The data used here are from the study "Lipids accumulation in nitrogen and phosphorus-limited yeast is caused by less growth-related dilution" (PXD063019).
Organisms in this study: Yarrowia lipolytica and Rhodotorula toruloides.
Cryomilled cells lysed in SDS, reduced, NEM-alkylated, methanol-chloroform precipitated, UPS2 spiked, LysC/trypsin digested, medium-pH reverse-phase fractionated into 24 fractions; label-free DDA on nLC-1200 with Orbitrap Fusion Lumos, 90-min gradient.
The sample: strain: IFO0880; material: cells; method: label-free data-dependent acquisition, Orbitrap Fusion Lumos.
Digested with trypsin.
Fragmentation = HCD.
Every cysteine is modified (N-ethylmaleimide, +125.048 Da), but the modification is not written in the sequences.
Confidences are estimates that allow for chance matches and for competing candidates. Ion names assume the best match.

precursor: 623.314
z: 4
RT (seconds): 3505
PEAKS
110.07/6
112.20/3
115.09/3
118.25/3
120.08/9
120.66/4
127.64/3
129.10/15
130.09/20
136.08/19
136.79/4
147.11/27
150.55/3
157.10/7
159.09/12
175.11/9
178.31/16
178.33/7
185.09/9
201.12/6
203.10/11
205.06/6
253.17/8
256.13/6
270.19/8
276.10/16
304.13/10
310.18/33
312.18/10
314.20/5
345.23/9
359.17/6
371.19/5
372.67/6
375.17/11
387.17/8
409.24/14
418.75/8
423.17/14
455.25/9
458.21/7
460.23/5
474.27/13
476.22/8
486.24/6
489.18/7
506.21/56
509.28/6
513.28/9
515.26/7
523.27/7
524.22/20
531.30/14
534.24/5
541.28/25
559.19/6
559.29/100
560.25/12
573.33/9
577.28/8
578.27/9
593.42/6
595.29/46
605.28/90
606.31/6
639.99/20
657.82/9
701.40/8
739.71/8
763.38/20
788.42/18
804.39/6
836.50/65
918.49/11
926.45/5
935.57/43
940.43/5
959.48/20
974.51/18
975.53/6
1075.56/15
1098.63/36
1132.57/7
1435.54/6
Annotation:
110.07 → H immonium
159.09 → W immonium
175.11 → a2
185.09 → b2-H2O
203.10 → b2
256.13 → b3-H2O
270.19 → y2-H2O
345.23 → y3
474.27 → y4
573.33 → y5
639.99 → y17+++
701.40 → y6
739.71 → y20+++
763.38 → y21+++
788.42 → y7
959.48 → y17++
974.51 → y8
1075.56 → y9
Peptide: TTAAIDPHVTGHDVTWSQVEGLR, probability 90%
Modifications: none | Calculated mass: 2489.2299 Da | Explained intensity: 18% | Measured neutral mass: 2489.227 Da